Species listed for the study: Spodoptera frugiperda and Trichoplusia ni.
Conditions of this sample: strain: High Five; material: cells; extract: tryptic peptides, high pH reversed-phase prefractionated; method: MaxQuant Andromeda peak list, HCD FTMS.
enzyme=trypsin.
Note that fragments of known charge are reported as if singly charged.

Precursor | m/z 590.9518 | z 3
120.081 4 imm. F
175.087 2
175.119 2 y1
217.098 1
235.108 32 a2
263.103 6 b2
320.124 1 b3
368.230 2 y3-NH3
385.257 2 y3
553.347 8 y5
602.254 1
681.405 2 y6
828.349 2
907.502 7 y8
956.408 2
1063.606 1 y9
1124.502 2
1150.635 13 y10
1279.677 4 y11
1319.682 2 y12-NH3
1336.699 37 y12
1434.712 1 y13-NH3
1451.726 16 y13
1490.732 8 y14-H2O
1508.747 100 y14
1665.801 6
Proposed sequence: DFGDGESRPEQPAPLR 99%
Modified residues: none
Chemical formula: C75H115N23O27
Calculated monoisotopic mass: 1769.8333 Da
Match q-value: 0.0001
Protein match: Uncharacterized protein LOC113509034 isoform X3 (LOC113509034, A0A7E5X655)
Organism: Trichoplusia ni
Order not fixed by the main ion series: D1-F2, P9-E10, P12-A13, P14-L15